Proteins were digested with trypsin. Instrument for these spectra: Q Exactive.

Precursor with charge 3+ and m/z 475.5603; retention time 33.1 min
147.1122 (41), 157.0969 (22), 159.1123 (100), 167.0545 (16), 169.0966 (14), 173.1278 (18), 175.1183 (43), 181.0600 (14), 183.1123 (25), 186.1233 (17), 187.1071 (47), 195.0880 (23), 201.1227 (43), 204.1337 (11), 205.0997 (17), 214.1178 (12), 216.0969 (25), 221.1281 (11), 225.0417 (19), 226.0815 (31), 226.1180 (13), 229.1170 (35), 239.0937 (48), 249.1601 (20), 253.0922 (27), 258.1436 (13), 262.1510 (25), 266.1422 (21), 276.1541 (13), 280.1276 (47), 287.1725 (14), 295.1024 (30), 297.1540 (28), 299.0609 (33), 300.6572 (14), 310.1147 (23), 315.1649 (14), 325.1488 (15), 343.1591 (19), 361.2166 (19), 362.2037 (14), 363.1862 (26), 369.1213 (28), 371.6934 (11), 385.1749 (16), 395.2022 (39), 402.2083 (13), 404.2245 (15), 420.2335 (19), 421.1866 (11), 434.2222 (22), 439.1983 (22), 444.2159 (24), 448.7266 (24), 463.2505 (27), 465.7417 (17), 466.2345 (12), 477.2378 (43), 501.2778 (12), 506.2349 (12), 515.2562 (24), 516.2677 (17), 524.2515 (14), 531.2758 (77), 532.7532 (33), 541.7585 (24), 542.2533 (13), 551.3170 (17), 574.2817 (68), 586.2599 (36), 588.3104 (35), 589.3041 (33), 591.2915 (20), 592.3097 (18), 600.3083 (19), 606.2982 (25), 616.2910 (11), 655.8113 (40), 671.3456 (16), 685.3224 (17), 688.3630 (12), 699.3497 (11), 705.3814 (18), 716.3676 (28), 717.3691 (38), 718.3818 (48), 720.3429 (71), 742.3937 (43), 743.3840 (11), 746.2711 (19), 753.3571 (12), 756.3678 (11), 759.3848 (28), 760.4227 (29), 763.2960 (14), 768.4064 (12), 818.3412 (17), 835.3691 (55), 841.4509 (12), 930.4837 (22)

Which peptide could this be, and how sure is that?
ENVEGHDLPASEK
Probability correct: 99%
Other possibilities: none

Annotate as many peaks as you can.
147.11 -> y1+, 216.10 -> a2+, 226.08 -> b2-H2O+, 258.14 -> y2-H2O+, 266.14 -> y5++, 276.15 -> y2+, 310.11 -> internal GHD, 315.16 -> a3+, 325.15 -> b3-H2O+, 343.16 -> b3+, 363.19 -> y3+, 434.22 -> y4+, 448.73 -> y8++, 477.24 -> y9++, 531.28 -> y5+, 532.75 -> y10-H2O++, 541.76 -> y10++, 591.29 -> y11++, 759.38 -> y7+, 763.30 -> b7-H2O+
Likely also present: HDSVFVAAHTSAGK/3 at m/z 476.24, with 204.13 -> y2+, 253.09 -> b2+, 362.20 -> y4+, 463.25 -> y5+, 586.26 -> b5+, 600.31 -> y6+, 671.35 -> y7+, 756.37 -> b7+, 841.45 -> y9+